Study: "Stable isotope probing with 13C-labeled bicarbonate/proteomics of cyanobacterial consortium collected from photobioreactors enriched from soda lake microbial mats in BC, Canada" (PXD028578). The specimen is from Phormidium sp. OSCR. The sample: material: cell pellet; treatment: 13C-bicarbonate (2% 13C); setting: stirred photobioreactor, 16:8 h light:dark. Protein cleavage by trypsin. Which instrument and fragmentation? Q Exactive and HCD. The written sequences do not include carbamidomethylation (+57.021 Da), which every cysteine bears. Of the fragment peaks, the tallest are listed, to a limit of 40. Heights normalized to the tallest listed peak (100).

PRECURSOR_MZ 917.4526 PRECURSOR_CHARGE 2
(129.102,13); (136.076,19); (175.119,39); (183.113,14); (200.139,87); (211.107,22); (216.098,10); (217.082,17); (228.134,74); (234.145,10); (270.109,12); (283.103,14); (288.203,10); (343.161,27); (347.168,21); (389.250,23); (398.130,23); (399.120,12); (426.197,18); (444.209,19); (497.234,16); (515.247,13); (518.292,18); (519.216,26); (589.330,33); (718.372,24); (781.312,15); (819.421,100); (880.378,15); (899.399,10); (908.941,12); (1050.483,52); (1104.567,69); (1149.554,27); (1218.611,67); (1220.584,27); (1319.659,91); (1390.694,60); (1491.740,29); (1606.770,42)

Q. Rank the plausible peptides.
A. LNSQ[+0.9840]GLAVGLVFDGDGDR
P(correct): 98%
Could also be: none found

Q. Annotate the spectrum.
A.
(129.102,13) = n/a; (136.076,19) = n/a; (175.119,39) = y1; (183.113,14) = n/a; (200.139,87) = a2; (211.107,22) = b2-NH3; (216.098,10) = n/a; (217.082,17) = SQ[+0.9840] internal; (228.134,74) = b2; (234.145,10) = n/a; (270.109,12) = n/a; (283.103,14) = n/a; (288.203,10) = n/a; (343.161,27) = n/a; (347.168,21) = y3; (389.250,23) = n/a; (398.130,23) = n/a; (399.120,12) = n/a; (426.197,18) = b4-H2O; (444.209,19) = b4; (497.234,16) = y9++; (515.247,13) = n/a; (518.292,18) = n/a; (519.216,26) = y5; (589.330,33) = n/a; (718.372,24) = n/a; (781.312,15) = y7; (819.421,100) = n/a; (880.378,15) = y8; (899.399,10) = n/a; (908.941,12) = p-NH3++; (1050.483,52) = y10; (1104.567,69) = n/a; (1149.554,27) = y11; (1218.611,67) = n/a; (1220.584,27) = y12; (1319.659,91) = n/a; (1390.694,60) = y14; (1491.740,29) = n/a; (1606.770,42) = y16

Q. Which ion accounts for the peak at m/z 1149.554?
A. It is y11 at m/z 1149.554: the last 11 residues (VGLVFDGDGDR), charge 1+.

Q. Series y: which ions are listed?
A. y1, y3, y5, y7, y8, y9, y10, y11, y12, y14 and y16.